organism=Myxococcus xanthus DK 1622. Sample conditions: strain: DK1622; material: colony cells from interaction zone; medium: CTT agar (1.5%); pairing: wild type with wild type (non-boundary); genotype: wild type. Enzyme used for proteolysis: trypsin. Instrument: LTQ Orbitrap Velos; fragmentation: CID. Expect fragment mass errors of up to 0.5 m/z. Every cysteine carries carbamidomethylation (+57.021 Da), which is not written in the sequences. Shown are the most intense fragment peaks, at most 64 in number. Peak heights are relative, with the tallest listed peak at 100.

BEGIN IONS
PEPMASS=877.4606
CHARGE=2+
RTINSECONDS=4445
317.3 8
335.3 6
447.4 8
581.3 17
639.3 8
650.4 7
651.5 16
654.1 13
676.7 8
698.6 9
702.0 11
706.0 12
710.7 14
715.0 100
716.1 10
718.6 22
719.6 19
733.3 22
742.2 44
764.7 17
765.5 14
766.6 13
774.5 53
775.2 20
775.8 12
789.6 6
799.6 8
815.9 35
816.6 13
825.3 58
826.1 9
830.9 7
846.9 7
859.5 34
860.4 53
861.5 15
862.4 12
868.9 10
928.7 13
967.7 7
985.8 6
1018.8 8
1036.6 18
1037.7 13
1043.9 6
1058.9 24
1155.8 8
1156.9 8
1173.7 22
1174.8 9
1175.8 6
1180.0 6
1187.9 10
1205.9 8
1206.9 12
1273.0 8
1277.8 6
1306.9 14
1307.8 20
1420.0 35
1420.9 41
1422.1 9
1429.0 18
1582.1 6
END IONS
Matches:
1. VGDPIVHPLGGYTLQTS, probability 99%
Chemical formula: C79H124N20O25; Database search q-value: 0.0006; Protein: Lipoprotein (MXAN_1981, Q1DAV7); Protein positions: 469-485
Assigned peaks: 317.3 [y3-18]; 335.3 [y3]; 581.3 [b6]; 654.1 [b13^2+]; 710.7 [b14^2+]; 718.6 [b7]; 733.3 [y14-18^2+]; 742.2 [y14^2+]; 774.5 [b15^2+]; 799.6 [y15^2+]; 825.3 [b16^2+]; 868.9 [prec-18^2+]; 928.7 [b9]; 967.7 [b10-18]; 985.8 [b10]; 1018.8 [y10-18]; 1036.6 [y10]; 1037.7 [y10 iso1]; 1155.8 [y11-18]; 1173.7 [y11]; 1174.8 [y11 iso1]; 1187.9 [b12-18]; 1205.9 [b12]; 1273.0 [y12]; 1306.9 [b13]; 1420.0 [b14]